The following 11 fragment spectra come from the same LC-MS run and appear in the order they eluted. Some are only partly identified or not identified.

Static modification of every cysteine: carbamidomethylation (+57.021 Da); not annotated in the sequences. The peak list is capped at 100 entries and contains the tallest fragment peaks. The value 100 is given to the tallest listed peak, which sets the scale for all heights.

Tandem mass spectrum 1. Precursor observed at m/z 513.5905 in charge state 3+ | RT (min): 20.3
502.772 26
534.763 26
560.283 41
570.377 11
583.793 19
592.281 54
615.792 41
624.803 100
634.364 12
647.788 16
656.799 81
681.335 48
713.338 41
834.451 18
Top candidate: LLEDSM[Oxidation]AEKMLSR 0.95
Intensity explained: 65%; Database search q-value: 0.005
Peak labels: 534.76 [y9²⁺] | 592.28 [y10²⁺] | 624.80 [y11-CH4SO²⁺] | 634.36 [y5] | 647.79 [y11-H2O²⁺] | 656.80 [y11²⁺] | 713.34 [y12²⁺] | 834.45 [y7]

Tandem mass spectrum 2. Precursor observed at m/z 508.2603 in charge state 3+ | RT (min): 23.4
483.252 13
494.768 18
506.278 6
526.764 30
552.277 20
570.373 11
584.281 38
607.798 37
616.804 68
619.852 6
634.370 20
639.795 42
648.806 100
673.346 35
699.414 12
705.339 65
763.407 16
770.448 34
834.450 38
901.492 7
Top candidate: LLEDSMAEKMLSR 0.75; else LLEDSMAEKM[Oxidation]LAR 0.25
The fragments do not clearly separate these candidates.
Peak labels (top candidate): 483.25 [y8²⁺] | 506.28 [y4] | 526.76 [y9²⁺] | 584.28 [y10²⁺] | 634.37 [y5] | 639.80 [y11-H2O²⁺] | 648.81 [y11²⁺] | 705.34 [y12²⁺] | 763.41 [y6] | 834.45 [y7]

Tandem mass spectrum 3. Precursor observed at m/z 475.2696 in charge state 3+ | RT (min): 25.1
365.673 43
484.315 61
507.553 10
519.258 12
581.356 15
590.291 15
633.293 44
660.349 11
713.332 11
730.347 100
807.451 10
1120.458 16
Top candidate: KIEIPLPNEQSR 0.90
Intensity explained: 82%; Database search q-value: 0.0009
Peak labels: 365.67 [y6²⁺] | 484.32 [b4] | 519.26 [y4] | 581.36 [b5] | 633.29 [y5] | 713.33 [y6-NH3] | 730.35 [y6]

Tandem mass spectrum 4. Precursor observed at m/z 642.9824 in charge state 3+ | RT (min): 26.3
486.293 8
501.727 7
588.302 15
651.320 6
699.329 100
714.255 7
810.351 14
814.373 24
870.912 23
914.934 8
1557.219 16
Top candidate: VSLTEPPEEEIDPCRR 0.90
Intensity explained: 71%; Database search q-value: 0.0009
Peak labels: 588.30 [y4] | 699.33 [y11²⁺] | 814.37 [y13²⁺] | 870.91 [y14²⁺]

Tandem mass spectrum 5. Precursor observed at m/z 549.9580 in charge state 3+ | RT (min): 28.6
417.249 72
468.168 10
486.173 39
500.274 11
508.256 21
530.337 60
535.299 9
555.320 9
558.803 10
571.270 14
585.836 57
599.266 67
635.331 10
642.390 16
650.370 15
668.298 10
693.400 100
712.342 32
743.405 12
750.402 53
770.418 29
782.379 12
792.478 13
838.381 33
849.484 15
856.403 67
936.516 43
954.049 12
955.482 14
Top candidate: SHTCLLSGVYIGNVK 0.99
Intensity explained: 67%; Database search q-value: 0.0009; From protein: Coatomer subunit gamma (At4g34450, Q0WW26)
Peak labels: 417.25 [y4] | 468.17 [b4-H2O] | 486.17 [b4] | 530.34 [y5] | 571.27 [a5] | 599.27 [b5] | 693.40 [y6] | 712.34 [b6] | 792.48 [y7] | 838.38 [b8-H2O] | 849.48 [y8] | 856.40 [b8] | 936.52 [y9] | 955.48 [b9]

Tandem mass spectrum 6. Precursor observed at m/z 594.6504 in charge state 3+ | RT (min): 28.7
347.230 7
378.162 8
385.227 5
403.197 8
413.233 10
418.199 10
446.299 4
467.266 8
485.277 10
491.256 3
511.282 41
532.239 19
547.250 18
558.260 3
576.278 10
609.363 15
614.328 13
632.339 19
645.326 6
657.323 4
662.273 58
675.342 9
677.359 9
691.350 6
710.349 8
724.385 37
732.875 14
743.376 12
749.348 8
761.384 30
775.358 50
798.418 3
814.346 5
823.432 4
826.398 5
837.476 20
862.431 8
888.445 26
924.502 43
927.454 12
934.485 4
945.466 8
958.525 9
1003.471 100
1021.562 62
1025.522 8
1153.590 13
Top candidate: KTPASFEPSIDYVVTK 0.99
Intensity explained: 46%; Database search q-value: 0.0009
Peak labels: 347.23 [y3] | 403.20 [int(PASF)] | 446.30 [y4] | 467.27 [b5-H2O] | 485.28 [b5] | 511.28 [y9²⁺] | 532.24 [int(PASFE)] | 609.36 [y5] | 614.33 [b6-H2O] | 632.34 [b6] | 724.39 [y6] | 743.38 [b7-H2O] | 761.38 [b7] | 837.48 [y7] | 924.50 [y8] | 927.45 [b9-H2O] | 945.47 [b9] | 1021.56 [y9]

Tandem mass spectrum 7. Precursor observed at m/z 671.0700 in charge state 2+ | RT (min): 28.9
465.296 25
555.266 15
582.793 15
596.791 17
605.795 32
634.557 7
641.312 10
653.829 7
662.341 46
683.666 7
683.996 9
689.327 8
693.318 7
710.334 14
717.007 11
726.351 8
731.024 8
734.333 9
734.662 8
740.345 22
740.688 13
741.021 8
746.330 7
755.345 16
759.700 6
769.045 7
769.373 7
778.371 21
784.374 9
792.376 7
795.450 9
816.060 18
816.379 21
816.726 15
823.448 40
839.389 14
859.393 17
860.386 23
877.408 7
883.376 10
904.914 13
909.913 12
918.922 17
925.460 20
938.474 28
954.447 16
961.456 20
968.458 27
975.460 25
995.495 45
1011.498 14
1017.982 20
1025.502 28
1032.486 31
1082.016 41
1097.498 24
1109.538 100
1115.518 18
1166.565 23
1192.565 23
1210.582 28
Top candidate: unassigned

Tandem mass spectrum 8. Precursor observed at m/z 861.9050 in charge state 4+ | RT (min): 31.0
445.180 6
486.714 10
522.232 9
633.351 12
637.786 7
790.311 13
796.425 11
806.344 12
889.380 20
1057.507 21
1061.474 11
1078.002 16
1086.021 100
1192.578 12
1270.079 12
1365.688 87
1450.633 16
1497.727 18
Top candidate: M[Oxidation]VGENNEVTANVGGGSSSNKMPTLEEYGTNLTK 0.90
Intensity explained: 80%; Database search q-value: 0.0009; From protein: Chaperone protein ClpC1, chloroplastic (CLPC1, Q9FI56)
Peak labels: 633.35 [y6] | 790.31 [b7] | 796.43 [y7] | 889.38 [b8] | 1057.51 [y20²⁺] | 1061.47 [b10] | 1086.02 [y21²⁺] | 1192.58 [y23²⁺] | 1270.08 [y25-NH3²⁺] | 1365.69 [y12] | 1497.73 [y29-H2O²⁺]

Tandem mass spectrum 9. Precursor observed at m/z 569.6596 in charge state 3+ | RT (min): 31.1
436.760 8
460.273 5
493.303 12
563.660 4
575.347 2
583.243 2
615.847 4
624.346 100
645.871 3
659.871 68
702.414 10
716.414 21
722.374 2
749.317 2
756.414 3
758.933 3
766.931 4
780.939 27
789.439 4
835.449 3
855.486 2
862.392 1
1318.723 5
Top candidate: no confident match

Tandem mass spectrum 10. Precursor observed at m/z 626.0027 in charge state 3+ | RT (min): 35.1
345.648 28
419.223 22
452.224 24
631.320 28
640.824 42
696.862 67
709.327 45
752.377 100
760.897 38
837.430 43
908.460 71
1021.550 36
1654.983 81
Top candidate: ELLQLEELAKQEGYGR 0.90
Intensity explained: 72%; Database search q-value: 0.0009
Peak labels: 452.22 [y4] | 631.32 [y11-H2O²⁺] | 696.86 [y12²⁺] | 709.33 [y6] | 752.38 [y13-NH3²⁺] | 760.90 [y13²⁺] | 837.43 [y7] | 908.46 [y8] | 1021.55 [y9]

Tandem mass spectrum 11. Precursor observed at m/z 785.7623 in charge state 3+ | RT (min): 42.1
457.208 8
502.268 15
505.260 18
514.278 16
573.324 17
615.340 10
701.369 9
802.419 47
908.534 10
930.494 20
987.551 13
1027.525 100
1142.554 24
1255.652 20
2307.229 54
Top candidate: TAILPLSQYLLDPQTQAQQAR 0.90
Intensity explained: 70%; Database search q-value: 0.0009
Peak labels: 502.27 [y4] | 505.26 [y9-H2O²⁺] | 701.37 [y6] | 802.42 [y7] | 930.49 [y8] | 987.55 [b9] | 1027.53 [y9] | 1142.55 [y10] | 1255.65 [y11]

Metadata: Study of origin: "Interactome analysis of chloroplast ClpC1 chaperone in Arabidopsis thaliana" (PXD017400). The sample material stems from Arabidopsis thaliana. Conditions of this sample: material: rosette leaf, StrepTactin affinity eluate. Digestion of the proteins employed trypsin. The peptides were measured on Q Exactive.